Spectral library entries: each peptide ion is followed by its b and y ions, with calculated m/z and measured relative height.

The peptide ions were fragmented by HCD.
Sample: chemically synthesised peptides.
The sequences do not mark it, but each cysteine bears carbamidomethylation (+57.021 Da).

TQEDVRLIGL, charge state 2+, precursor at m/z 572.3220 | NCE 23
    132.102,0.040 y1
    189.123,0.210 y2
    230.114,0.630 b2
    302.207,0.060 y3
    359.156,0.090 b3
    365.180,0.030 b6(2+)
    415.292,0.010 y4
    421.722,0.220 b7(2+)
    474.183,0.050 b4
    478.264,0.280 b8(2+)
    506.775,0.110 b9(2+)
    521.798,0.080 y9(2+)
    571.393,0.120 y5
    573.251,0.030 b5
    670.461,0.130 y6
    729.353,0.050 b6
    785.488,0.240 y7
    842.437,0.210 b7
    914.531,1.000 y8
    955.521,0.210 b8
    1012.542,0.050 b9
    1042.589,0.010 y9

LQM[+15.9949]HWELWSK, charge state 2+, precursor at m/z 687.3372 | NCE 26
    147.113,0.340 y1
    234.145,1.000 y2
    242.150,0.660 b2
    389.185,0.190 b3
    420.224,0.510 y3
    493.248,0.040 y7(2+)
    526.244,0.240 b4
    533.308,0.420 y4
    566.766,0.960 y8(2+)
    614.284,0.050 b9(2+)
    630.795,0.310 y9(2+)
    662.351,0.350 y5
    712.324,0.190 b5
    841.366,0.380 b6
    848.430,0.590 y6
    954.450,0.570 b7
    985.489,0.700 y7
    1132.524,0.830 y8
    1140.530,0.620 b8
    1227.562,0.170 b9

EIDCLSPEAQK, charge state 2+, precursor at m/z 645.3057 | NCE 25
    147.113,0.090 y1
    243.134,0.130 b2
    275.171,0.070 y2
    346.208,0.110 y3
    358.161,0.040 b3
    466.729,0.080 y8(2+)
    475.251,0.030 y4
    518.192,0.100 b4
    524.242,0.070 y9(2+)
    572.304,0.760 y5
    580.784,0.050 y10(2+)
    631.276,0.060 b5
    659.336,1.000 y6
    718.308,0.060 b6
    772.420,0.350 y7
    932.451,0.180 y8
    944.403,0.010 b8
    1047.478,0.550 y9

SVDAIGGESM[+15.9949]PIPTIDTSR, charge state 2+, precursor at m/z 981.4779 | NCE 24
    175.119,0.020 y1
    187.108,0.040 b2
    262.151,0.030 y2
    302.135,0.090 b3
    363.199,0.080 y3
    373.172,0.360 b4
    478.226,0.240 y4
    486.256,0.110 b5
    543.277,0.030 b6
    591.310,0.050 y5
    600.299,0.020 b7
    692.357,0.030 y6
    729.341,0.080 b8
    738.854,0.050 y14(2+)
    789.410,1.000 y7
    795.396,0.080 y15(2+)
    816.373,0.050 b9
    830.914,0.030 y16(2+)
    888.428,0.020 y17(2+)
    902.494,0.020 y8
    963.409,0.120 b10
    999.547,0.560 y9
    1060.462,0.010 b11
    1146.582,0.090 y10
    1173.546,0.160 b12
    1233.614,0.150 y11
    1362.657,0.030 y12
    1419.678,0.080 y13
    1476.700,0.280 y14
    1484.730,0.030 b15
    1589.784,0.020 y15

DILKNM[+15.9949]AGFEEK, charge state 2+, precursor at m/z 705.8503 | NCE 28
    147.113,0.200 y1
    229.118,0.690 b2
    276.155,0.360 y2
    342.202,0.200 b3
    405.198,0.110 y3
    430.221,0.010 b8(2+)
    470.297,0.030 b4
    503.755,0.050 b9(2+)
    535.253,0.520 y9(2+)
    552.266,0.070 y4
    568.276,0.020 b10(2+)
    584.340,0.090 b5
    591.795,1.000 y10(2+)
    609.288,0.190 y5
    648.337,0.300 y11(2+)
    680.325,0.210 y6
    731.376,0.050 b6
    802.413,0.040 b7
    827.360,0.130 y7
    859.434,0.040 b8
    941.403,0.660 y8
    1006.503,0.080 b9
    1069.498,0.310 y9
    1135.545,0.080 b10
    1182.582,0.150 y10
    1264.588,0.060 b11

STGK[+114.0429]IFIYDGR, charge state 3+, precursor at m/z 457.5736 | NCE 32
    175.119,0.050 y1
    189.087,0.110 b2
    232.140,0.730 y2
    244.627,0.010 b4(2+)
    255.619,0.040 y4(2+)
    301.169,0.010 b5(2+)
    312.161,0.010 y5(2+)
    347.167,0.320 y3
    488.246,0.090 b4
    510.231,1.000 y4
    601.330,0.120 b5
    623.315,0.440 y5
    748.399,0.140 b6
    770.383,0.280 y6
    861.483,0.010 b7
    883.467,0.120 y7

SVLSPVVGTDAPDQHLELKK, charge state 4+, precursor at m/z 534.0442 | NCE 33
    147.113,0.339 y1
    187.108,0.554 b2
    275.208,0.179 y2
    300.192,0.196 b3
    369.877,0.071 y9(3+)
    384.242,0.036 y6(2+)
    387.224,0.339 b4
    388.292,0.179 y3
    448.272,0.125 y7(2+)
    484.277,0.250 b5
    505.785,0.054 y8(2+)
    517.334,0.125 y4
    554.311,1.000 y9(2+)
    582.984,0.089 y16(3+)
    583.345,0.393 b6
    589.830,0.750 y10(2+)
    630.419,0.161 y5
    647.344,0.357 y11(2+)
    697.867,0.179 y12(2+)
    726.378,0.643 y13(2+)
    775.912,0.286 y14(2+)
    873.973,0.036 y16(2+)
    895.536,0.089 y7
    1010.563,0.125 y8
    1107.616,0.536 y9
    1293.680,0.036 y11